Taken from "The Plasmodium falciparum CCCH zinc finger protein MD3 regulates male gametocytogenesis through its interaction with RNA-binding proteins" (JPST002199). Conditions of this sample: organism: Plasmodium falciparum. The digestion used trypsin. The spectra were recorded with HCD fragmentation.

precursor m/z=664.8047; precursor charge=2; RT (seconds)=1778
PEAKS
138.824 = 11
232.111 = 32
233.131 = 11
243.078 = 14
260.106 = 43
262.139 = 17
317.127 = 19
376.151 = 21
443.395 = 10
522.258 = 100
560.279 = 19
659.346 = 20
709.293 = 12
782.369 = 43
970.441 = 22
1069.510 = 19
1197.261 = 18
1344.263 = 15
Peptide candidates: {"VC[+57.0215]VGMPYPYDK": "99%"}
Elemental formula: C60H89N13O17S2
Calculated mass: 1327.5941 Da
Precursor error: +0.6 ppm
Bond coverage: 5 of 10
Neutral mass: 1327.595 Da
Order taken from the database: V1-C2, G4-M5, P6-Y7, P8-Y9, D10-K11
Assigned peaks:
522.258 → y4
782.369 → y6
260.106 → b2
232.111 → a2
970.441 → y8
376.151 → internal PYD
1069.510 → y9
317.127 → internal C[+57.0215]VG
262.139 → y2